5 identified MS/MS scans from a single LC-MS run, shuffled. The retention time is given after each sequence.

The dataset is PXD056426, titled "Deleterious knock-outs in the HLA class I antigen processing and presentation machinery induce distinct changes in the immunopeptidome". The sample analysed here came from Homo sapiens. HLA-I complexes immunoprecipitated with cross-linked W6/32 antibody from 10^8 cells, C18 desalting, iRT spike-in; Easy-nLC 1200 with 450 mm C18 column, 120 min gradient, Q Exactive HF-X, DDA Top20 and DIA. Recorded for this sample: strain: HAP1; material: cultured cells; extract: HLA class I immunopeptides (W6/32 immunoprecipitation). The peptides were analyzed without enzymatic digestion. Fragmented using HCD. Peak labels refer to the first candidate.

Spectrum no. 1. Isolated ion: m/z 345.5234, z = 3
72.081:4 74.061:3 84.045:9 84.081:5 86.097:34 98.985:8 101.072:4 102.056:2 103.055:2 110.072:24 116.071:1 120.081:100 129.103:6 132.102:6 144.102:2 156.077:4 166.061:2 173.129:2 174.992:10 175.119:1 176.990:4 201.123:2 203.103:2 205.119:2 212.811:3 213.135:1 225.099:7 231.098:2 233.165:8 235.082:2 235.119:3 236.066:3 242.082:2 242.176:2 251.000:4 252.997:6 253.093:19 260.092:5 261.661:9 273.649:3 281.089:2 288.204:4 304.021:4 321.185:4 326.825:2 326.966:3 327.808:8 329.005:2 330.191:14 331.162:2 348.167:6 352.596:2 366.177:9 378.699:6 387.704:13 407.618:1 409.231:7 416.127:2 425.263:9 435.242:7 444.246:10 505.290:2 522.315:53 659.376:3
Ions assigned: imm(L/I) = 86.097, imm(H) = 110.072, imm(F) = 120.081, y1 = 132.102, y3++ = 213.135, internal-DH-CO = 225.099, a2 = 233.165, internal-HP = 235.119, internal-DH = 253.093, y4++ = 261.661, y2 = 288.204, y5++ = 330.191, internal-LDH = 366.177, y6-H2O++ = 378.699, y6++ = 387.704, y3 = 425.263, y7-H2O++ = 435.242, y7++ = 444.246, y4-NH3 = 505.290, y4 = 522.315, y5 = 659.376
Hits:
- FLDHPHRL, probability 0.99
Retention time: 41.7 min

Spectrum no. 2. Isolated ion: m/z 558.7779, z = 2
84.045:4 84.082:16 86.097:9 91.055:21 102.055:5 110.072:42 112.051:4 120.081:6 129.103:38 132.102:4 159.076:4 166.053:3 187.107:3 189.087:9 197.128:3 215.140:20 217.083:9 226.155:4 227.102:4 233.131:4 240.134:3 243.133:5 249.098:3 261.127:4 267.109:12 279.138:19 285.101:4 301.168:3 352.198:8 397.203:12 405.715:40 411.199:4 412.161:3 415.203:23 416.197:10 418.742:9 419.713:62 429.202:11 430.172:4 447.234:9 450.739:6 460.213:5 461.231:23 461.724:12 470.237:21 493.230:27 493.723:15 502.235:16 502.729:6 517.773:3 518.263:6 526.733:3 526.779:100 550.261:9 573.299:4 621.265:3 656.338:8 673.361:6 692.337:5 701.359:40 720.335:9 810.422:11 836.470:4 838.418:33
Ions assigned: imm(E-H2O) = 84.045, imm(L/I) = 86.097, imm(E) = 102.055, imm(H) = 110.072, y1 = 132.102, a2 = 189.087, y2-CH4SO = 215.140, b2 = 217.083, y2-H2O = 261.127, y2 = 279.138, y3-CH4SO = 352.198, b7-NH3++ = 411.199, y3 = 416.197, y7-CH4SO++ = 418.742, b7++ = 419.713, y7++ = 450.739, b4 = 460.213, b8++ = 493.230, p-CH4SO++ = 526.779, p-NH3++ = 550.261, b5 = 573.299, a6 = 673.361, b6 = 701.359, a7 = 810.422, y7-CH4SO = 836.470, b7 = 838.418
Hits:
- SESRIQHM[Oxidation]L, probability 0.99
Retention time: 31.9 min

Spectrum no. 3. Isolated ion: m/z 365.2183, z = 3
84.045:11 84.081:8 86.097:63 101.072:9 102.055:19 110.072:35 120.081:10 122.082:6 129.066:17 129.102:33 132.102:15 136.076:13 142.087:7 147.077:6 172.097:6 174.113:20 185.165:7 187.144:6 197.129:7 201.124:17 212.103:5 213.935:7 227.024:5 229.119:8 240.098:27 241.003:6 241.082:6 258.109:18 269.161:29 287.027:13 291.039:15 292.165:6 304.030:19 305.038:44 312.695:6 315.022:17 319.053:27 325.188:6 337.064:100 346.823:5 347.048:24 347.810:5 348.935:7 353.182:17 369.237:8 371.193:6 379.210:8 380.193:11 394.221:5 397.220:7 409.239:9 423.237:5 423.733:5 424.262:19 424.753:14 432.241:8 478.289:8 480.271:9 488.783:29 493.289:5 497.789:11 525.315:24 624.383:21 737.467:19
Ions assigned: imm(E-H2O) = 84.045, imm(K-NH3) = 84.081, imm(L/I) = 86.097, imm(Q) = 101.072, imm(E) = 102.055, imm(H) = 110.072, y1 = 132.102, a2 = 201.124, b2 = 229.119, y2 = 269.161, y5++ = 312.695, internal-EQL-H2O = 353.182, y6++ = 369.237, internal-EQL = 371.193, y3-H2O = 379.210, y3-NH3 = 380.193, internal-KQH = 394.221, y3 = 397.220, y7-NH3++ = 424.753, y8-H2O++ = 488.783, internal-VKQH = 493.289, y8++ = 497.789, y4 = 525.315, y5 = 624.383, y6 = 737.467
Hits:
- VEQLVKQHL, probability 0.99
Retention time: 49.7 min

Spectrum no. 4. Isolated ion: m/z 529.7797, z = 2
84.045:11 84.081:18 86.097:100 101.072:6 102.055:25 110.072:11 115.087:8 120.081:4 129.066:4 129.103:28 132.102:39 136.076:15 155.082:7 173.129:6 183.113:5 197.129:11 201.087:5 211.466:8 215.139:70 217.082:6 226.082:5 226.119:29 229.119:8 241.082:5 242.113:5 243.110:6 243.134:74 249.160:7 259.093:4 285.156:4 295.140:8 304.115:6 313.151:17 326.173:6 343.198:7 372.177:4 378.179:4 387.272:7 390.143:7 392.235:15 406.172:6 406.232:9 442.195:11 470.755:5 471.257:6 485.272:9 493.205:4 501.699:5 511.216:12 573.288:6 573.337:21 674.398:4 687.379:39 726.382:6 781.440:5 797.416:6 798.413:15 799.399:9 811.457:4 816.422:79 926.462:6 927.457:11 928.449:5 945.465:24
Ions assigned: imm(E-H2O) = 84.045, imm(L/I) = 86.097, imm(E) = 102.055, y1 = 132.102, a2 = 215.139, internal-EE-H2O = 241.082, b2 = 243.134, internal-EE = 259.093, b3 = 372.177, y3 = 387.272, y5 = 573.337, y6 = 687.379, y7-H2O = 798.413, y7-NH3 = 799.399, y7 = 816.422, b8 = 927.457, y8 = 945.465
Hits:
- LEENGERVL, probability 0.99
Retention time: 52.9 min

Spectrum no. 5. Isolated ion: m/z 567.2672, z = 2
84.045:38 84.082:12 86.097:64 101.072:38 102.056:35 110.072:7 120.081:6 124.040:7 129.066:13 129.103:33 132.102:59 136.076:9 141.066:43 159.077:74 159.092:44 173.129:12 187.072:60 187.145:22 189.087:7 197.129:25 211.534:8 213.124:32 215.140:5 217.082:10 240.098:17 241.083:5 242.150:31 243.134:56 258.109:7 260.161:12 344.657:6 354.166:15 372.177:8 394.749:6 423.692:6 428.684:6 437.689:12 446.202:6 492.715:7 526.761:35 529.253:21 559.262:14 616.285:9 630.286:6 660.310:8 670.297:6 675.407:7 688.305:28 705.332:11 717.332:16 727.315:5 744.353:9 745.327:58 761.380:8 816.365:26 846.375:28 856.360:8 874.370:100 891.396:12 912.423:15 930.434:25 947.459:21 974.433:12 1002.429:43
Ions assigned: imm(E-H2O) = 84.045, imm(L/I) = 86.097, imm(Q) = 101.072, imm(E) = 102.056, y1 = 132.102, a2 = 159.077, imm(W) = 159.092, b2 = 187.072, internal-SE-CO = 189.087, internal-SE = 217.082, internal-EQ-H2O = 240.098, y2-H2O = 242.150, y2-NH3 = 243.134, internal-EQ = 258.109, y2 = 260.161, y3-NH3 = 372.177, b7-H2O++ = 428.684, b7++ = 437.689, b8-H2O++ = 492.715, b4 = 529.253, internal-EWRS = 559.262, b5 = 616.285, a6 = 717.332, b6-H2O = 727.315, y6-NH3 = 744.353, b6 = 745.327, y6 = 761.380, a7 = 846.375, b7-H2O = 856.360, b7 = 874.370, y7-NH3 = 930.434, y7 = 947.459, a8 = 974.433, b8 = 1002.429
Hits:
- GEWRSEEQL, probability 0.99
Retention time: 53.9 min